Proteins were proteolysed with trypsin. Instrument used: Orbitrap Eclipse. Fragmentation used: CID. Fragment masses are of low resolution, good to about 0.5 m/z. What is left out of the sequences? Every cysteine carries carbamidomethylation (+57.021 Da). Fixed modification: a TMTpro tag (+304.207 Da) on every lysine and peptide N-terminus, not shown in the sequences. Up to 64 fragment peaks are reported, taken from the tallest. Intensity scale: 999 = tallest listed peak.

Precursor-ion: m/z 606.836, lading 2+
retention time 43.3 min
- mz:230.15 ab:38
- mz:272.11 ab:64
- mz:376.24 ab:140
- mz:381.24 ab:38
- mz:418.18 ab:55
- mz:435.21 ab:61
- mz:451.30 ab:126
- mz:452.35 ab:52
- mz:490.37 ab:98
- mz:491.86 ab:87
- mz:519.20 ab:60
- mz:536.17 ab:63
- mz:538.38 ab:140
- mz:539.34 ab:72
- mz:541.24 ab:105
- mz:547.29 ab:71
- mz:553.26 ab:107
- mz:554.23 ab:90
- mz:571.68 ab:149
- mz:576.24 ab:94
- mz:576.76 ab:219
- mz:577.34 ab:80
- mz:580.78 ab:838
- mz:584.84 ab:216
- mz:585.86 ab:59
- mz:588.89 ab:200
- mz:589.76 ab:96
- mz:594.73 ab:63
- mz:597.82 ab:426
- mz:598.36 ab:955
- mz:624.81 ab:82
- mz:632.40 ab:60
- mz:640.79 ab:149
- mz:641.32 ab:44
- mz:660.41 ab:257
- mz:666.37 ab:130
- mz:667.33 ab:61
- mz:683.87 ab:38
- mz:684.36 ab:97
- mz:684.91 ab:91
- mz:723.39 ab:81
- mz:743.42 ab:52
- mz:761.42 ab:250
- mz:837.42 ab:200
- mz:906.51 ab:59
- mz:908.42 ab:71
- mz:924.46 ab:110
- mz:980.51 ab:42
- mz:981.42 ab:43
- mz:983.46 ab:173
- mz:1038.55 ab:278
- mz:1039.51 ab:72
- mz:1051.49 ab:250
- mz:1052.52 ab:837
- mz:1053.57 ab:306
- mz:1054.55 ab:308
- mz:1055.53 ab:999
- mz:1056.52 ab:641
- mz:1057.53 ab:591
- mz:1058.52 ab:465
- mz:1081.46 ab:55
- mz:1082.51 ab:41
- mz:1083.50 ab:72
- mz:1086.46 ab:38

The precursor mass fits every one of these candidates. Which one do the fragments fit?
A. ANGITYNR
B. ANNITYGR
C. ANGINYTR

Choose A, ANGITYNR.

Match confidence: 0.99
Matched peaks: {"y2-NH3": 272.11, "b1": 376.24, "y3-NH3": 435.21, "b2": 490.37, "y4-NH3": 536.17, "b3": 547.29, "y4": 553.26, "p-H2O^2+": 597.82, "a4": 632.40, "b4": 660.41, "y5": 666.37, "y5 isotope": 667.33, "y6": 723.39, "b5-H2O": 743.42, "b5": 761.42, "y7": 837.42, "b6-H2O": 906.51, "b6": 924.46, "b7": 1038.55, "b7 isotope": 1039.51}